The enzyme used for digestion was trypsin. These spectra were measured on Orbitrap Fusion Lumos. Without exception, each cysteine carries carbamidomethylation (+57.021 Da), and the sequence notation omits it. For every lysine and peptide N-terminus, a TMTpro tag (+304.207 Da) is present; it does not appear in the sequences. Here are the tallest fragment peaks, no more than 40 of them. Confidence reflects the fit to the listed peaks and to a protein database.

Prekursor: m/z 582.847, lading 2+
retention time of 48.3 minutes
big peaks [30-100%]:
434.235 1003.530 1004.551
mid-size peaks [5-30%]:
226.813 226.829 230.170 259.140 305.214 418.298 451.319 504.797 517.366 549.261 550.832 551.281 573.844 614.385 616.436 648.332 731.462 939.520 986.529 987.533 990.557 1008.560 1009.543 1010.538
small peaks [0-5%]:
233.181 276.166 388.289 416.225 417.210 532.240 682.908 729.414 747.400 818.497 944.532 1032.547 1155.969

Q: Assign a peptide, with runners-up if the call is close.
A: LVVN[+0.9840]SATR (0.99)

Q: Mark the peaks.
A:
  276.166 y2 +TR
  434.235 y4 +SA
  549.261 y5 +N[+0.9840]
  648.332 y6 +V
  747.400 y7 +V
  418.298 b1 +L
  517.366 b2 +V
  616.436 b3 +V
  731.462 b4 +N[+0.9840]
  818.497 b5 +S
  259.140 y2-NH3
  416.225 y4-H2O
  417.210 y4-NH3
  532.240 y5-NH3
  573.844 p-H2O++
  305.214 cleaved tag